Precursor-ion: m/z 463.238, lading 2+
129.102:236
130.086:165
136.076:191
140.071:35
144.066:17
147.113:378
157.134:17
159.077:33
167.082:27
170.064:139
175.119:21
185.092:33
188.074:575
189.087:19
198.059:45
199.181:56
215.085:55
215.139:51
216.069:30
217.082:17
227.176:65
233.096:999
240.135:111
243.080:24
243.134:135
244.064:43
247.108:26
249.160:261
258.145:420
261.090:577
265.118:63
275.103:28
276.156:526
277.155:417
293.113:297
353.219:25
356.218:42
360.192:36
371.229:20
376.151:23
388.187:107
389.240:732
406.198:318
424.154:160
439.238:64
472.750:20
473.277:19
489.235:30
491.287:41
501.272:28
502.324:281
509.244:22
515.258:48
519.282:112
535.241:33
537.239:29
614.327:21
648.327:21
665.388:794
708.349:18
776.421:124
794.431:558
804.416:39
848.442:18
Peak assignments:
* 147.11 = y1
* 276.16 = y2
* 389.24 = y3
* 502.32 = y4
* 665.39 = y5
* 794.43 = y6
* 261.09 = b2
* 424.15 = b3
* 537.24 = b4
* 129.10 = y1-H2O
* 130.09 = y1-NH3
* 258.15 = y2-H2O
* 371.23 = y3-H2O
* 776.42 = y6-H2O
* 243.08 = b2-H2O
* 233.10 = a2
* 509.24 = a4
* 199.18 = int(II-CO)
* 215.14 = int(IE-CO)
* 227.18 = int(II)
* 243.13 = int(IE)
* 249.16 = int(YI-CO)
* 265.12 = int(EY-CO)
* 275.10 = int(EY-H2O)
* 277.16 = int(YI)
* 293.11 = int(EY)
* 356.22 = int(IIE)
* 388.19 = int(EYI-H2O)
* 406.20 = int(EYI)
* 519.28 = int(EYII)
* 136.08 = imm(Y)
First choice: MEYIIEK
Assignment confidence: 99%
Modifications: none | Formula: C42H68N8O13S | Calculated monoisotopic mass: 924.4627 Da | Share of listed intensity explained: 83% | Bonds covered: 6 of 6 | Species: Sulfurospirillum multivorans | Precursor neutral mass: 924.461 Da

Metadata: Species listed for the study: Sulfurospirillum multivorans and Sulfurospirillum cavolei NBRC 109482. Cells lysed by bead mill; crude extract run briefly into SDS gel, band excised, reduced, alkylated, trypsin digested, ZipTip desalted; nano-LC C18 90 min gradient, Orbitrap Fusion DDA with HCD. Conditions of this sample: material: cells; extract: crude extract, short SDS gel cleanup. The protease used was trypsin. Mass spectrometer: Orbitrap Fusion. Fragmentation method: HCD.